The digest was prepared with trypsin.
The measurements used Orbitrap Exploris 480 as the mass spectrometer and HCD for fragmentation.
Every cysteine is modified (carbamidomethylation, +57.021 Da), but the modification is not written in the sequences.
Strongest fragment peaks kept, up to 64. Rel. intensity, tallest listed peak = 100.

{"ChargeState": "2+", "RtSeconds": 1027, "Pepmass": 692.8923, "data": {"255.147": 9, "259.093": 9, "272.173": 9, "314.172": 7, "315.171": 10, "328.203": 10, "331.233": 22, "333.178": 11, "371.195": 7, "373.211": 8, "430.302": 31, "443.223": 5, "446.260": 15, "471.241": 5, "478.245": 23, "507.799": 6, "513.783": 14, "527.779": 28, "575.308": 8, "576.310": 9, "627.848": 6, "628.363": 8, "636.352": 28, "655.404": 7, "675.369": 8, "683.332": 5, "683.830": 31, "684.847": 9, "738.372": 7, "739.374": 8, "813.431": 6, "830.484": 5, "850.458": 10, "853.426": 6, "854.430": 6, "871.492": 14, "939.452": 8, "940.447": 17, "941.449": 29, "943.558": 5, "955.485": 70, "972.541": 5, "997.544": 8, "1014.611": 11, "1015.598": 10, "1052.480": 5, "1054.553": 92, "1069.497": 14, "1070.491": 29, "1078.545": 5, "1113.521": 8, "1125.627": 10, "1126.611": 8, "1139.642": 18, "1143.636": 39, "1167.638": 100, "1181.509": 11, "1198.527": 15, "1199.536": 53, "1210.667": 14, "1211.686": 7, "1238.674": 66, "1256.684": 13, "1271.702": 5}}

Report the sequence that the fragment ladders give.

From precursor m/z 692.8923 and charge 2+, the neutral mass comes to 1383.770 Da.

y series, reading in from the C-terminus, initial value water plus a proton (19.018):
y? 331.233: +312.215 = a gap consistent with R + R
y? 430.302: +99.069 = V
y? 943.558: +513.256 = an unread stretch
y? 1143.636: +200.078 = perhaps A + E (order unknown)
y? 1271.702: +128.066 = Q
Last y ion to whole peptide (MH+): 113.08 = L/I

Take a proton (1.007) as the start and read the b series from the N-terminus:
b? 371.195: +370.188 = an unread stretch
b? 955.485: +584.290 = an unread stretch
b? 1054.553: +99.068 = V
b? 1167.638: +113.085 = L/I
b? 1238.674: +71.036 = A
Last b ion to MH+ minus water: 128.09 = K

b 371.195 plus y 1143.636 differs from the neutral mass plus two protons by 129.05 = E
b 371.195 plus y 943.558 differs from the neutral mass plus two protons by 71.03 = A

These singly charged ions give only part of the sequence: LQEA<gap 513.256>VLAK. Mass does not tell L from I, so L stands for either.

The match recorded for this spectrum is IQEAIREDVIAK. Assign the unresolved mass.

513.256 = IRED (calculated 513.255)
Calculated mass 1383.772 Da; observed 1383.770 Da.

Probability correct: 0.99
Interpreted peaks: 1167.638 b10+ | 1054.553 b9+ | 955.485 b8+ | 1238.674 b11+ | 1143.636 y10+ | 430.302 y4+ | 636.352 y11++ | 527.779 b9++ | 478.245 b8++ | 331.233 y3+ | 1139.642 a10+ | 1125.627 y10-H2O+ | 1126.611 y10-NH3+ | 371.195 b3+ | 507.799 y9++ | 943.558 y8+ | 1271.702 y11+
Probably mixed in: ALEESNYELEGK/2 at m/z 691.33, with 314.172 b3+ | 333.178 y3+ | 446.260 y4+ | 738.372 y6+